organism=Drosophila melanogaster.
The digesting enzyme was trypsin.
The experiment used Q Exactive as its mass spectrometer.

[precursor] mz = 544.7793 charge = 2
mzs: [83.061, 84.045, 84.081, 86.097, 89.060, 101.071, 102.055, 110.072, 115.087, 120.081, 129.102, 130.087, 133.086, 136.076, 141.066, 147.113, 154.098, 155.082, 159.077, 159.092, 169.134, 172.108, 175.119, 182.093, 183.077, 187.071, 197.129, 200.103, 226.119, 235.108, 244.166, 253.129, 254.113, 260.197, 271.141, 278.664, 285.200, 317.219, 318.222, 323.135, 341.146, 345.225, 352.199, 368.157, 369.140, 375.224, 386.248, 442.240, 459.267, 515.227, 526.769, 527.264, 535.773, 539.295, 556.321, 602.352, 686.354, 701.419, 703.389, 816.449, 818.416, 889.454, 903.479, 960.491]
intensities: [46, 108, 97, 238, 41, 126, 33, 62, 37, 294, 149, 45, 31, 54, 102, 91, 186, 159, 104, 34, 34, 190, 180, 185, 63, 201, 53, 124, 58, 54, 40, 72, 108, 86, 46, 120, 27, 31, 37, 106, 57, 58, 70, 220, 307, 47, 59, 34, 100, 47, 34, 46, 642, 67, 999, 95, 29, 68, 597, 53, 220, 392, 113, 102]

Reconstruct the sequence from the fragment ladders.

The neutral mass is 1087.544 Da for the 2+ precursor at m/z 544.7793.

From a start of water plus a proton (19.018), the y ions read from the C-terminal end:
y1 175.119: +156.101 = R
y3 345.225: +170.106 = a gap (could be A + V, or G + L/I, in either order)
y4 459.267: +114.042 = N
y5 556.321: +97.054 = P
y6 703.389: +147.068 = F
y7 818.416: +115.027 = D
y8 889.454: +71.038 = A
y9 960.491: +71.037 = A
MH+ minus the last y ion: 128.06 = Q

Start at 1.007 (a proton) and follow the b series from the N-terminus:
b2 200.103: +199.096 = a gap (could be A + Q, in either order)
b3 271.141: +71.038 = A

Sequence with mass gaps: QAADFPN(170.106 Da)R.

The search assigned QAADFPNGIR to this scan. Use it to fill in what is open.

The gap of 170.106 is GI, calculated 170.106.
Whole peptide: calculated 1087.541 Da, measured 1087.544.

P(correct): 99%
Marked peaks:
m/z 175.12: y1
m/z 345.23: y3
m/z 459.27: y4
m/z 556.32: y5
m/z 278.66: y5(2+)
m/z 703.39: y6
m/z 352.20: y6(2+)
m/z 818.42: y7
m/z 889.45: y8
m/z 960.49: y9
m/z 200.10: b2
m/z 271.14: b3
m/z 442.24: y4-NH3
m/z 539.30: y5-NH3
m/z 182.09: b2-H2O
m/z 183.08: b2-NH3
m/z 253.13: b3-H2O
m/z 254.11: b3-NH3
m/z 368.16: b4-H2O
m/z 369.14: b4-NH3
m/z 515.23: b5-H2O
m/z 101.07: a1
m/z 172.11: a2
m/z 535.77: precursor-H2O(2+)
m/z 159.08: AD-CO internal
m/z 187.07: AD internal
m/z 84.05: immonium Q-NH3
m/z 86.10: immonium L/I
m/z 120.08: immonium F